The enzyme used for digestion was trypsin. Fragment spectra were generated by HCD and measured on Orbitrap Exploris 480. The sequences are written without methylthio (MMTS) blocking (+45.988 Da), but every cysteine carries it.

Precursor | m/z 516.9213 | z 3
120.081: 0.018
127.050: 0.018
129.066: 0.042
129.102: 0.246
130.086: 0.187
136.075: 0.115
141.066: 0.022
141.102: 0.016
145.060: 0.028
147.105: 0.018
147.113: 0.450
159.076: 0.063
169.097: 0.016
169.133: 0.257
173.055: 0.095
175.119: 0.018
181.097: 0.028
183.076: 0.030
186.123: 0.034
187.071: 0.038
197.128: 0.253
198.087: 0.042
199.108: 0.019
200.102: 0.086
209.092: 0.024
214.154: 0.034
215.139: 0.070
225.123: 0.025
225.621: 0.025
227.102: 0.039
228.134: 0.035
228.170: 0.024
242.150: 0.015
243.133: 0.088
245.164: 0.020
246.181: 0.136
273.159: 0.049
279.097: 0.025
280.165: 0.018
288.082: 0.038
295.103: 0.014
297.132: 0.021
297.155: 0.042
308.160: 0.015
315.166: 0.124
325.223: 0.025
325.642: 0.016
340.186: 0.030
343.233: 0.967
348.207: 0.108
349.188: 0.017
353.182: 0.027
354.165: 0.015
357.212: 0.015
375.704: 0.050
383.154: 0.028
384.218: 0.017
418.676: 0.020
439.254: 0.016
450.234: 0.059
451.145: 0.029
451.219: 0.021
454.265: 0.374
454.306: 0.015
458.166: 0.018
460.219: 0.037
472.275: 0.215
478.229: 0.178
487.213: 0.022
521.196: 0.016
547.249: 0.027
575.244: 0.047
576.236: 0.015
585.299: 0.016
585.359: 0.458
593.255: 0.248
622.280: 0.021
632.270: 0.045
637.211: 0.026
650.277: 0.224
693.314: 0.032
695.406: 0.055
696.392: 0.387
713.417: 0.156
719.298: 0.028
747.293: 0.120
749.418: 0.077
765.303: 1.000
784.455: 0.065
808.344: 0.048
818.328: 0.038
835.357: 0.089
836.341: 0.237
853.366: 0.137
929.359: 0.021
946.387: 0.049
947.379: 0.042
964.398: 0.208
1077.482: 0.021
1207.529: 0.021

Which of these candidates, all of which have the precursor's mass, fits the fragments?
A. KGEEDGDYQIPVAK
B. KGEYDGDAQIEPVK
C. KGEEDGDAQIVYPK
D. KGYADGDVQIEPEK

Answer: B, KGEYDGDAQIEPVK.

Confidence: almost certain
Labelled peaks: 129.102: y1-H2O | 130.086: y1-NH3 | 136.075: immonium Y | 145.060: internal DG-CO | 147.113: y1 | 159.076: internal GE-CO | 169.097: b2-NH3 | 169.133: internal PV-CO | 173.055: internal DG | 186.123: b2 | 187.071: internal GE | 197.128: internal PV | 199.108: internal EP-CO | 200.102: internal AQ | 209.092: internal EP-H2O | 214.154: internal QI-CO | 215.139: internal IE-CO | 225.123: internal IE-H2O | 227.102: internal EP | 228.170: y2-H2O | 242.150: internal QI | 243.133: internal IE | 246.181: y2 | 279.097: internal YD | 288.082: internal DGD | 297.132: b5++ | 297.155: b3-H2O | 315.166: b3 | 325.223: y3-H2O | 325.642: b6++ | 340.186: internal IEP | 343.233: y3 | 348.207: y6-H2O++ | 357.212: y6++ | 383.154: b7++ | 384.218: y7-NH3++ | 418.676: b8++ | 439.254: internal IEPV | 450.234: a4 | 451.145: internal YDGD | 454.265: y4-H2O | 460.219: b4-H2O | 472.275: y4 | 478.229: b4 | 575.244: b5-H2O | 585.359: y5 | 593.255: b5 | 622.280: a6 | 632.270: b6-H2O | 650.277: b6 | 693.314: b13-NH3++ | 695.406: y6-H2O | 696.392: y6-NH3 | 713.417: y6 | 747.293: b7-H2O | 765.303: b7 | 784.455: y7 | 808.344: a8 | 818.328: b8-H2O | 836.341: b8 | 946.387: b9-H2O | 947.379: b9-NH3 | 964.398: b9 | 1077.482: b10